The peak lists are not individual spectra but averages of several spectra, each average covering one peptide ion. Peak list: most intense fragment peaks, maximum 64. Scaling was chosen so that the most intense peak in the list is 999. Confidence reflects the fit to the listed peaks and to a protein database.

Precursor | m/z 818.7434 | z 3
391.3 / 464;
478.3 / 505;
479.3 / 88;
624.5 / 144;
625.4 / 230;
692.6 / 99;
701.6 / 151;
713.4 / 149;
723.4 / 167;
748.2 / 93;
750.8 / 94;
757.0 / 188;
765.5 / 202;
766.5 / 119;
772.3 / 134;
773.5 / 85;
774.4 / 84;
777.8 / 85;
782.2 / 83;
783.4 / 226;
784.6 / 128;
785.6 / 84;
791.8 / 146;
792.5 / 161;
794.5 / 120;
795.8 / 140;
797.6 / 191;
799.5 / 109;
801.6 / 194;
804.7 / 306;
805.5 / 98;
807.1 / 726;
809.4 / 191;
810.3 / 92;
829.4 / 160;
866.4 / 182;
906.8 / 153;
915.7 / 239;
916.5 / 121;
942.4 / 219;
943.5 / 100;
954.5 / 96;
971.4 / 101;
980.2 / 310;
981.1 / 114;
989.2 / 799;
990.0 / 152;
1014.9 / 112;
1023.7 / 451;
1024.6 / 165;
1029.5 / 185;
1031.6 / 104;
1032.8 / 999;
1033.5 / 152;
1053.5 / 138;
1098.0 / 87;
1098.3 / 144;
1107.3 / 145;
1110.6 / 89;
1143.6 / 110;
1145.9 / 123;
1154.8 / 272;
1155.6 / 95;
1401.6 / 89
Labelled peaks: y3 at 391.3, y4 at 478.3, y5 at 625.4, y6 at 772.3, y7 at 829.4, y8 at 942.4, y9 at 1029.5, y10 at 1143.6, y14 at 1401.6, y14++ at 701.6, y15++ at 750.8, y17++ at 866.4, y22++ at 1107.3, b6 at 624.5, b7 at 723.4, b8 at 794.5, b9 at 954.5, b10 at 1053.5, b11 at 1110.6, b15++ at 713.4, b16++ at 757.0, b19++ at 915.7, b20++ at 989.2, b21++ at 1032.8, b17-H2O++ at 804.7, b20-H2O++ at 980.2, b21-H2O++ at 1023.7, b23++ or y23-H2O++ at 1154.8, y4 13C at 479.3, y8 13C at 943.5
Best hit: KLPDAVVAC(cam)VGGGSNSIGM(ox)FSPFK (0.99)
Modifications: carbamidomethylation on C9 and oxidation on M19 | Source protein: Tryptophan synthase (trp2, O13831) | Residues: 516-539 | Order not fixed by the main ion series: K1-L2, P3-V6, G12-S14, P22-K24

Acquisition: The sample analysed here came from Schizosaccharomyces pombe. Spectra were acquired by CID fragmentation. Fragment m/z values are accurate only to about 0.5.